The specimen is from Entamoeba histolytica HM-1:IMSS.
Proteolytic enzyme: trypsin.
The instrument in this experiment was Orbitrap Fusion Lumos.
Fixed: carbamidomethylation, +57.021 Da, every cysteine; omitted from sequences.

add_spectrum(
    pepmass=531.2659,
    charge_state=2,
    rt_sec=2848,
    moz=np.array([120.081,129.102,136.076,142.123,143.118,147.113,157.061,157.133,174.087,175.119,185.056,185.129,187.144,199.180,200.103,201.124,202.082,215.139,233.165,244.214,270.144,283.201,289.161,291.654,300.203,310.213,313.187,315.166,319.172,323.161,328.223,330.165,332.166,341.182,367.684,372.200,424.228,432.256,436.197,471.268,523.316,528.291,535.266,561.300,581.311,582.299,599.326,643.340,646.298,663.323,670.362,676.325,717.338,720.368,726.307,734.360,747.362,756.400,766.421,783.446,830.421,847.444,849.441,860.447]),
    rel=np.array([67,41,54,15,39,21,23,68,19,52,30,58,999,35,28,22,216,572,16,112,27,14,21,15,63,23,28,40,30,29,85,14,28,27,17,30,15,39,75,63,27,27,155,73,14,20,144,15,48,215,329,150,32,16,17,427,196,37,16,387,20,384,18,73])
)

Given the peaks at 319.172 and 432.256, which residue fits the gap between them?
Here the gap is 113.084, a match for leucine or isoleucine (L/I) with its residue mass of 113.084.

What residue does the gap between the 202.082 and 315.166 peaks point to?
The two peaks differ by 113.084; this matches leucine or isoleucine (L/I), residue mass 113.084.

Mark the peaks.
175.119  y1
319.172  y3
432.256  y4
561.300  y5
676.325  y6
747.362  y7
860.447  y8
202.082  b2
315.166  b3
185.056  b2-NH3
174.087  a2

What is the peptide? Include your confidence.
SNLADEISGR
P(correct): 0.99
Competing matches: none
Probably mixed in: TLLAQVM[Oxidation]NR, charge 2, m/z 531.29; its peaks: b2 215.139, y2 289.161, b3 328.223, y3 436.197, y4 535.266, y5 663.323, y6 734.360, y7 847.444